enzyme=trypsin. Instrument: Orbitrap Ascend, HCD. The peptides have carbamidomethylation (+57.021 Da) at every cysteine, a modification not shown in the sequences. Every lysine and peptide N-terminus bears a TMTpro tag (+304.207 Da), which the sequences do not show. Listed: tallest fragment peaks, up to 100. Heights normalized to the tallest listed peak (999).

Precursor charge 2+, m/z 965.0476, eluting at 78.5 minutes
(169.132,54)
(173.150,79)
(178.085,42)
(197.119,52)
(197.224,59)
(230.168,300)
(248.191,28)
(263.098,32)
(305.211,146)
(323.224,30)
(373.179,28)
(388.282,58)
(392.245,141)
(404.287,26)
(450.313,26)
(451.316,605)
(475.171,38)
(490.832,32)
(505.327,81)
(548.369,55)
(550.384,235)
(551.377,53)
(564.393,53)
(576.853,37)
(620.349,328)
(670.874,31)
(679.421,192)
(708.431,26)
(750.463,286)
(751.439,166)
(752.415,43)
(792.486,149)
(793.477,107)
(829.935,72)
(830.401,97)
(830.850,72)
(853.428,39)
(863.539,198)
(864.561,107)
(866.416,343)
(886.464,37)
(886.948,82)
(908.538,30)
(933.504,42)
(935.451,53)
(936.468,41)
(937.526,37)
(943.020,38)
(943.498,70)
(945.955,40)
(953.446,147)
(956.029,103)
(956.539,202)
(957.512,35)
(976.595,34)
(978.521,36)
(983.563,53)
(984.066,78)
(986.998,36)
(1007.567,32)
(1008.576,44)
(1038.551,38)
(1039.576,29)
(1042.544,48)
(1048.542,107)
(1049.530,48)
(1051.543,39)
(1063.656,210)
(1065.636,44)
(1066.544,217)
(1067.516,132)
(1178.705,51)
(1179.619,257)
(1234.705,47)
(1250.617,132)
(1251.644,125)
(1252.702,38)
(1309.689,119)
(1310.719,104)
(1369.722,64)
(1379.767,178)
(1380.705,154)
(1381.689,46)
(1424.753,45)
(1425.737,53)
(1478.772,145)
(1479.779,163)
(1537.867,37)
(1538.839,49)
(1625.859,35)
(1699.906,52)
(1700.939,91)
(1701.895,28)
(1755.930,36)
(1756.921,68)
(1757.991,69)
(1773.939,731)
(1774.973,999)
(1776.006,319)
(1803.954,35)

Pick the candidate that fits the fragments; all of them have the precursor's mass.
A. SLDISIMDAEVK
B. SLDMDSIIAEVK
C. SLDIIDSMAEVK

Best fit: B
Count of matched b and y ions: 11 for A, 17 for B and 11 for C.

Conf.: strong
Identified fragments:
451.316 → y_1
866.416 → b_5
620.349 → b_3
750.463 → y_4
1179.619 → b_8
550.384 → y_2
1066.544 → b_7
1063.656 → y_7
956.539 → p-NH3²⁺
863.539 → y_5
679.421 → y_3
1479.779 → b_11 iso1
953.446 → b_6
305.211 → tag ion
1478.772 → b_11
392.245 → b_1
1048.542 → b_7-H2O
956.029 → p-H2O²⁺
505.327 → b_2
935.451 → b_6-H2O
1178.705 → y_8
1424.753 → y_10
1537.867 → y_11